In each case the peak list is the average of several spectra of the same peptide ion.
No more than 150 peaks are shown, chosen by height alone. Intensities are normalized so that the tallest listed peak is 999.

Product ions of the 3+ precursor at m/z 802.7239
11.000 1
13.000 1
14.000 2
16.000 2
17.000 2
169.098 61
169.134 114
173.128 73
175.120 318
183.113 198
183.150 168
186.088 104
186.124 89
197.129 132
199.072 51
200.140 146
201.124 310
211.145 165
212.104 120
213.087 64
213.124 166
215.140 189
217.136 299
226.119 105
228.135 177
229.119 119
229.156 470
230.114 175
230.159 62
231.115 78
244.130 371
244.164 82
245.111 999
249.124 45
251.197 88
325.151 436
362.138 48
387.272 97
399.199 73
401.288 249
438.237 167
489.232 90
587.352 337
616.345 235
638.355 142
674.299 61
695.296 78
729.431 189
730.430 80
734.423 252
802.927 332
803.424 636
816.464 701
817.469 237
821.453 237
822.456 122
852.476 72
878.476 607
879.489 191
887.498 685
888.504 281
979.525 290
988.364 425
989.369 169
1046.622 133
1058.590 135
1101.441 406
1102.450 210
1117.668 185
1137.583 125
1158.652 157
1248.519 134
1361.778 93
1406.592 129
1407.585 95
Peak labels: y1 +R = 175.120, y3 +LV = 387.272, y5 +ND = 616.345, y6 +L = 729.431, y7 +S = 816.464, y8 +A = 887.498, y11 +TGL = 1158.652, b8 = 988.364, b9 +I = 1101.441, b10 +F = 1248.519, b12 +TG = 1406.592, b12-NH3²⁺ = 695.296, y6 iso1 = 730.430, y7 iso1 = 817.469, y8 iso1 = 888.504, b8 iso1 = 989.369, b9 iso1 = 1102.450, b12 iso1 = 1407.585
Interpretation: NEYHGEEEIFTGLASLNDLVR (very strong)
Mods: none
Formula: C105H160N28O37
Monoisotopic mass: 2405.1499 Da
Cleavages seen: 10 of 20
Order taken from the database: N1-E8, T11-G12, N17-D18, L19-V20

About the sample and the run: The sample analysed here came from Escherichia coli. Precursor fragmentation: HCD.